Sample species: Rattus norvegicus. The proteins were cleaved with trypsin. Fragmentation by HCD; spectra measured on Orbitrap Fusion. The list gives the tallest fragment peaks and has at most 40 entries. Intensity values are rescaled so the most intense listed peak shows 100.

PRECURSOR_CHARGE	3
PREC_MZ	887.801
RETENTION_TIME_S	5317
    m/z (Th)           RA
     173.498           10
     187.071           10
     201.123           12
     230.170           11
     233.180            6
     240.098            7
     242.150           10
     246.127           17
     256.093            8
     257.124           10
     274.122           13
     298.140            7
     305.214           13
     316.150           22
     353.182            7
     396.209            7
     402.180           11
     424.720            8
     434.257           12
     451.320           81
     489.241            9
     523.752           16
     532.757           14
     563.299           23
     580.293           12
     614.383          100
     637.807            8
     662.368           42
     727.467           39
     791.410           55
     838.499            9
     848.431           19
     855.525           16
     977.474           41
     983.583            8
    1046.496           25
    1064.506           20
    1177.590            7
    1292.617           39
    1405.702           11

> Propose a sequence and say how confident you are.
1. (tmtpro)-EEVEGESLDLC(cam)LQQLYK(tmtpro) - high, 99%

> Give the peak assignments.
y2 (614.383), y1 (451.320), b4 (791.410), b3 (662.368), b6 (977.474), y3 (727.467), b9 (1292.617), b7-H2O (1046.496), b2 (563.299), int SLD (316.150), b7 (1064.506), b5 (848.431), int LC(cam)-CO (246.127), y4 (855.525), tag ion (305.214), int LC(cam) (274.122), int SL (201.123), b1 (434.257), b10 (1405.702), int C(cam)LQ (402.180), int EG (187.071), int LQ (242.150), int QQ (257.124), y4-NH3 (838.499), y5 (983.583), b8 (1177.590), int SLD-H2O (298.140)

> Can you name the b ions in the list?
b1, b2, b3, b4, b5, b6, b7, b8, b9 and b10.

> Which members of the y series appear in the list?
y1, y2, y3, y4 and y5.